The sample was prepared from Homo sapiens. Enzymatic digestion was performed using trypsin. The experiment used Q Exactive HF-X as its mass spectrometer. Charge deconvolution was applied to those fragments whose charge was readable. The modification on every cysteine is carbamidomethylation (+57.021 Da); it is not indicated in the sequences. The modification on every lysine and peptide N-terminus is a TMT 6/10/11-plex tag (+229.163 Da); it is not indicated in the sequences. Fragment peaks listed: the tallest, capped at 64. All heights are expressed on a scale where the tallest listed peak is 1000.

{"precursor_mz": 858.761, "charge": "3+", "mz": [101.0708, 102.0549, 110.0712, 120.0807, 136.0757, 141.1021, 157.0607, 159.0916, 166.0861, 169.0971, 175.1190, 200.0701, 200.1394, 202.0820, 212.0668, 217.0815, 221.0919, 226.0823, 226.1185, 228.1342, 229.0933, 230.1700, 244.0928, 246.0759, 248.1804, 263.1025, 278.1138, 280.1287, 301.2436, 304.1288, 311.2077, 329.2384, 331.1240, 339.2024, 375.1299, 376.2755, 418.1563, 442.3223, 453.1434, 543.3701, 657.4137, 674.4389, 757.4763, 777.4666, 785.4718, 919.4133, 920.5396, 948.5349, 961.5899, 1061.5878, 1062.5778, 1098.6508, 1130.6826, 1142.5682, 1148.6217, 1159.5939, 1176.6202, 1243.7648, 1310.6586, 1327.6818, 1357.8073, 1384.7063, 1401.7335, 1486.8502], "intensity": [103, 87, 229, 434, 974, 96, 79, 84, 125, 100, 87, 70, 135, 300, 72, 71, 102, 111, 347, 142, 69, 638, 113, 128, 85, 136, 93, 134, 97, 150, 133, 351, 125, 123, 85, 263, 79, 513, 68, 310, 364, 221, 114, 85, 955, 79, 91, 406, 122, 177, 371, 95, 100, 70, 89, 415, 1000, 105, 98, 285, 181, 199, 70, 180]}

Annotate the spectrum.
ion	m/z
imm. Q	101.0708
imm. E	102.0549
imm. F	120.0807
imm. Y	136.0757
PA-28 internal	141.1021
y1	166.0861
PA internal	169.0971
NI-28 internal	200.1394
SN internal	202.0820
SE internal	217.0815
EN-18 internal	226.0823
PAG internal	226.1185
NI internal	228.1342
NN internal	229.0933
cleaved tag	230.1700
EN internal	244.0928
y2-17	263.1025
YN internal	278.1138
y2	280.1287
a1	301.2436
b1	329.2384
SEN internal	331.1240
PAGL internal	339.2024
SSEN internal	418.1563
b2	442.3223
b3	543.3701
b4	657.4137
a5	757.4763
b5	785.4718
a6	920.5396
b6	948.5349
b7	1062.5778
a8	1148.6217
b8-17	1159.5939
b8	1176.6202
b10-17	1327.6818
b11-17	1384.7063
b11	1401.7335

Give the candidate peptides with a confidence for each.
VITNQYNNPAGLYSSENISNF (confidence 99%)

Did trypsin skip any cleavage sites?
Count: 0.

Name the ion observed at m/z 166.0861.
m/z 166.0861, ion y1, the last residue (F), charge 1+.

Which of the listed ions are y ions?
y1 and y2.